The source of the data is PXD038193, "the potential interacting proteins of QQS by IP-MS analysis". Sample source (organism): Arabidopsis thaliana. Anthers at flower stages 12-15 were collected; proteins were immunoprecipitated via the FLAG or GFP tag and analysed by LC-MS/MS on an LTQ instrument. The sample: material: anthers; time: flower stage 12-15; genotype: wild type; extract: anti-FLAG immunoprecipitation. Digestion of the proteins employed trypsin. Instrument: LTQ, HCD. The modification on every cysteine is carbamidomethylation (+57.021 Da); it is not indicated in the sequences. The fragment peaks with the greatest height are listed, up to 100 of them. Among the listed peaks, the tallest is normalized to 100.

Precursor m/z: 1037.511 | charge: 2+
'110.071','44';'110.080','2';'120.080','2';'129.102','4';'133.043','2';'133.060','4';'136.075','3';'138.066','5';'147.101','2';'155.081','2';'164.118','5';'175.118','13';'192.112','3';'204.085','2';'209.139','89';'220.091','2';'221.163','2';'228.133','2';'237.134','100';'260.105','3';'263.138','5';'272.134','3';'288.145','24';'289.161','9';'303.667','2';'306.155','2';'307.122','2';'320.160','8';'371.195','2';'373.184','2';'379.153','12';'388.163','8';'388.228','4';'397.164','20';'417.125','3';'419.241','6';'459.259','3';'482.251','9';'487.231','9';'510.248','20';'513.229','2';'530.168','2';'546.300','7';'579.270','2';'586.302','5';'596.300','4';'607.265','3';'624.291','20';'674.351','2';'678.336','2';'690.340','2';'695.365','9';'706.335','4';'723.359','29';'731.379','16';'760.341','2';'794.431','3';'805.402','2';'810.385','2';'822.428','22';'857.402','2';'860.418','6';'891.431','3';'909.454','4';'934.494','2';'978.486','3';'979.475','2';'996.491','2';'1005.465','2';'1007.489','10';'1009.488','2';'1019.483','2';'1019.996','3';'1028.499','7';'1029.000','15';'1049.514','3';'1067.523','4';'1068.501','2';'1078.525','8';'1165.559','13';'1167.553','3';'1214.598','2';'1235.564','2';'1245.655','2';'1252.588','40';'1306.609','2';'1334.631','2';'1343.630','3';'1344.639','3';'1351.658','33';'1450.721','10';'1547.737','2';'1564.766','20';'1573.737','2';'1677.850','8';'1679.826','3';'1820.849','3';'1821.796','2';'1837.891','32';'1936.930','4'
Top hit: HVCINVVSSAFEGQSAVNR
P(correct): 99%
Lower-ranked matches: none
PTMs: only the fixed ones
Molecular formula: C87H140N28O29S
Theoretical neutral mass: 2073.0062 Da
Matched intensity: 82%
Cleavages seen: 17 of 18
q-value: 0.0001
Protein match: Protein BOLA4, chloroplastic/mitochondrial (BOLA4, Q9LF68)
Organism: Arabidopsis thaliana
Precursor neutral mass: 2073.007 Da
Order taken from the database: S15-A16
Interpreted peaks: 175.12 [y1]; 289.16 [y2]; 388.23 [y3]; 546.30 [y5]; 674.35 [y6]; 731.38 [y7]; 860.42 [y8]; 1007.49 [y9]; 1078.53 [y10]; 1165.56 [y11]; 1252.59 [y12]; 1351.66 [y13]; 1450.72 [y14]; 1564.77 [y15]; 1677.85 [y16]; 1837.89 [y17]; 1936.93 [y18]; 237.13 [b2]; 397.16 [b3]; 510.25 [b4]; 624.29 [b5]; 723.36 [b6]; 822.43 [b7]; 909.45 [b8]; 996.49 [b9]; 1067.52 [b10]; 1214.60 [b11]; 1343.63 [b12]; 272.13 [y2-NH3]; 1235.56 [y12-NH3]; 1334.63 [y13-NH3]; 1547.74 [y15-NH3]; 1820.85 [y17-NH3]; 379.15 [b3-H2O]; 607.27 [b5-NH3]; 706.34 [b6-NH3]; 805.40 [b7-NH3]; 978.49 [b9-H2O]; 979.48 [b9-NH3]; 1049.51 [b10-H2O]; 209.14 [a2]; 482.25 [a4]; 695.37 [a6]; 794.43 [a7]; 1028.50 [precursor-H2O++]; 1029.00 [precursor-NH3++]; 228.13 [int. IN]; 260.11 [int. VC]; 388.16 [int. CIN]; 487.23 [int. VCIN]; 110.07 [immonium H]; 120.08 [immonium F]; 133.04 [immonium C(cam)]; 1344.64 [b12 isotope]